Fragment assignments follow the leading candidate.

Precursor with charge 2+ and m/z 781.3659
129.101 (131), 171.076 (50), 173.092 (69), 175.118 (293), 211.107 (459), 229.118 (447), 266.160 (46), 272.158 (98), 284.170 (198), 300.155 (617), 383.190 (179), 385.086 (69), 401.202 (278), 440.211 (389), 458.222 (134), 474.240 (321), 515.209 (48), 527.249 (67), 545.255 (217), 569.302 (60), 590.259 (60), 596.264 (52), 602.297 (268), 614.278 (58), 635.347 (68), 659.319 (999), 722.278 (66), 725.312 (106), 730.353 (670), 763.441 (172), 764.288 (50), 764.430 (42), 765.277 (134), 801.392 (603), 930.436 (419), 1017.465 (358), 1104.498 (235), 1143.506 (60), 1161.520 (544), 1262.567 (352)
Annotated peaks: 173.092 internal AT, 175.118 y1, 211.107 b2-H2O, 229.118 b2, 272.158 a3, 300.155 b3, 383.190 b4-H2O, 401.202 b4, 440.211 b5-H2O, 458.222 b5, 474.240 y6, 527.249 b6-H2O, 545.255 b6, 602.297 y8, 614.278 b7-H2O, 659.319 y9, 730.353 y10, 801.392 y11, 930.436 y12, 1104.498 y14, 1143.506 y15-H2O, 1161.520 y15, 1262.567 y16
Candidates, best first:
- (+42.01)-SVATGSSEAAGGAGGGGAR (high)
Chemical formula: C60H100N22O27; Mass error: +2.8 ppm; Matched intensity: 82%; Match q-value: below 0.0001; Protein: Protein phosphatase 1 regulatory subunit 14 (PPP1R14C, F7H817); Protein positions: 2-20; Measured neutral mass: 1560.717 Da

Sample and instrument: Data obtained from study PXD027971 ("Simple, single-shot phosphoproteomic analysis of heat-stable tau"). Species listed for the study: Macaca mulatta and Rattus norvegicus. Conditions of this sample: material: dorsolateral prefrontal cortex; time: 15.5 years of age; age group: young; extract: heat-stable fraction, total lysate (unenriched). The proteins had been digested by trypsin. Instrument for these spectra: Q Exactive.